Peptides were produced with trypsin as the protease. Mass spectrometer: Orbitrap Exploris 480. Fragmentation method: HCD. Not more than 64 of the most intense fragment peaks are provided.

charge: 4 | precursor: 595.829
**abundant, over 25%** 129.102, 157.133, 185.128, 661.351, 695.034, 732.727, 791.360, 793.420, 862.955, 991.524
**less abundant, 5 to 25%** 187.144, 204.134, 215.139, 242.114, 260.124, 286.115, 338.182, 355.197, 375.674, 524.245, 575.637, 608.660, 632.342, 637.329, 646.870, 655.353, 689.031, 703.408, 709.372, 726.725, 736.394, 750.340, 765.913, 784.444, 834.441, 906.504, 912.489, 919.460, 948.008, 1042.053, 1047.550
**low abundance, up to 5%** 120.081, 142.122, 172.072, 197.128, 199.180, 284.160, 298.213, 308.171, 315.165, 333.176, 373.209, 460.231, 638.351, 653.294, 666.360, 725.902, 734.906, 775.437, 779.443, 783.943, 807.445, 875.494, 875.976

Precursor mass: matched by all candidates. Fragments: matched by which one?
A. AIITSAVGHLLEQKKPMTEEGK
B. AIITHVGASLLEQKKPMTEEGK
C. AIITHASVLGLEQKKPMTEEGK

A (AIITSAVGHLLEQKKPMTEEGK).

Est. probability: 0.99
Peak identities: y1-18 (129.102), a2 (157.133), b2 (185.128), internal-IT-28 (187.144), internal-IT-18 (197.128), y2 (204.134), internal-IT (215.139), internal-TSA-18 (242.114), internal-TSA (260.124), b3 (298.213), internal-GHL (308.171), y3-18 (315.165), y3 (333.176), internal-ITSA (373.209), y8^2 (460.231), y15^3 (575.637), y16^3 (608.660), y17^3 (632.342), y18^3 (661.351), y19^3 (695.034), y12^2 (709.372), y20^3 (732.727), y13^2 (765.913), y7 (791.360), y14^2 (834.441), y15^2 (862.955), y16^2 (912.489), y8 (919.460), y17^2 (948.008), y18^2 (991.524), y19^2 (1042.053), y9 (1047.550)